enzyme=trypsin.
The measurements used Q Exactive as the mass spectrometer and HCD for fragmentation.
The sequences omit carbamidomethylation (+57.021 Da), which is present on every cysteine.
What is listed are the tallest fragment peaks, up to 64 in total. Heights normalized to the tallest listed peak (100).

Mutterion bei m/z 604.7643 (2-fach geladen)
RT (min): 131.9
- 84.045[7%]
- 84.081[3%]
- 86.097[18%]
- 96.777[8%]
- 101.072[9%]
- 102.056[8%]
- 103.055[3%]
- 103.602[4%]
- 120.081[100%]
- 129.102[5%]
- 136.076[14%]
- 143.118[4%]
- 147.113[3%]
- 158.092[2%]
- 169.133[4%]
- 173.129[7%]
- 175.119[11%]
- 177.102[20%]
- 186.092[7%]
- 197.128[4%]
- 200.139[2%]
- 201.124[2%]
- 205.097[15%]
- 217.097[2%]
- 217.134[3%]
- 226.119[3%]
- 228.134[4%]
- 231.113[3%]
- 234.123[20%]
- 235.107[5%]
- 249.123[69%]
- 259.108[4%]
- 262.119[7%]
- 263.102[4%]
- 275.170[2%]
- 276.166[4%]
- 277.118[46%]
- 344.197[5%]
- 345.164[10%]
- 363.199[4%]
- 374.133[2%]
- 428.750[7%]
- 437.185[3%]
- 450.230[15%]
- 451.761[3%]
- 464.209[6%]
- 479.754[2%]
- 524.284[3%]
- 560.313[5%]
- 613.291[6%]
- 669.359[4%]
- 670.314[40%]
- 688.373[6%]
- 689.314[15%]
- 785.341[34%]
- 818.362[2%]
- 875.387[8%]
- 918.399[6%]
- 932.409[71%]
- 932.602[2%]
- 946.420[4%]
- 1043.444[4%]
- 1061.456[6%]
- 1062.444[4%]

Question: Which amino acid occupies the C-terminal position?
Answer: The residue is arginine (R).

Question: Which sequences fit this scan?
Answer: FEFDGYSSTR
Match confidence: 99%

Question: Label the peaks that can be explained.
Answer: 175.119 y1; 276.166 y2; 363.199 y3; 450.230 y4; 613.291 y5; 670.314 y6; 785.341 y7; 932.409 y8; 1061.456 y9; 277.118 b2; 158.092 y1-NH3; 1043.444 y9-H2O; 259.108 b2-H2O; 249.123 a2; 235.107 internal FD-CO; 263.102 internal FD; 84.045 Imm-E-H2O; 102.056 Imm-E; 120.081 Imm-F; 136.076 Imm-Y